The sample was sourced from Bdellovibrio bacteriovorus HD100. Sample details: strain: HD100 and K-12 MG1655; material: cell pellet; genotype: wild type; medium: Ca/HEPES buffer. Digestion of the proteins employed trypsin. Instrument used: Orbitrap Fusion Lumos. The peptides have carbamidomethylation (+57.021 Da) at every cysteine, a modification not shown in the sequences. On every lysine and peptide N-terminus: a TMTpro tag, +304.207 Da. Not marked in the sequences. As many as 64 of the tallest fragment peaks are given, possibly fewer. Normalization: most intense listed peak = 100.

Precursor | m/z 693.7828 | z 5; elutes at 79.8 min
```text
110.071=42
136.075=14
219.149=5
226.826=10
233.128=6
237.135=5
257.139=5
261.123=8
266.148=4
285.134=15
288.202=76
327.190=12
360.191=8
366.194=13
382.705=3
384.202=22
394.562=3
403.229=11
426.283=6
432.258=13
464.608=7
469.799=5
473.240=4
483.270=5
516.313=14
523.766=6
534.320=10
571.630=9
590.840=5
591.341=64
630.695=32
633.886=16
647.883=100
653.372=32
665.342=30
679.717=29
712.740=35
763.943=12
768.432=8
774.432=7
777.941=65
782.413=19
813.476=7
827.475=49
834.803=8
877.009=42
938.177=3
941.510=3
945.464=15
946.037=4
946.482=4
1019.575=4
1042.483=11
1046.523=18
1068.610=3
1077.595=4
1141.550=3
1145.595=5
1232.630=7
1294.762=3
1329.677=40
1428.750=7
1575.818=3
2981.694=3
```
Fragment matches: y2+ = 288.202 | y3+ = 403.229 | y4+ = 516.313 | y5+ = 653.372 | y5++ = 327.190 | y6+ = 782.413 | y7++ = 473.240 | y8+ = 1046.523 | y8++ = 523.766 | y9+ = 1145.595 | y10+ = 1232.630 | y11+ = 1329.677 | y11++ = 665.342 | y12+ = 1428.750 | y13+ = 1575.818 | y14+++ = 571.630 | b2++ = 426.283 | b3++ = 469.799 | b4++ = 534.320 | b5++ = 591.341 | b6+ = 1294.762 | b6++ = 647.883 | b8++ = 777.941 | b9++ = 827.475 | b10++ = 877.009 | b11+++ = 630.695 | b12+++ = 679.717 | b13++ = 1068.610 | b13+++ = 712.740 | b19+++ = 938.177 | y6-H2O++ = 382.705 | int. PY-CO = 233.128 | int. VH = 237.135 | int. HF-CO = 257.139 | int. PY = 261.123 | int. HF = 285.134 | int. PYV = 360.191 | int. VHF = 384.202 | int. VVHF = 483.270 | Imm-H = 110.071 | Imm-Y = 136.075
Possible sequences:
#1 NKSENLPYVVHFVPSVTYEHIDLR, probability 99%
Molecular formula: C147[13C]14H248N36[15N]4O44; Calculated monoisotopic mass: 3463.8749 Da; Mass error: +0.8 ppm; Explained intensity: 84%; Bond coverage: 20 of 23; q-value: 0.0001; Measured neutral mass: 3463.878 Da; Residues the ladder does not order: N1-K2, P7-Y8, L23-R24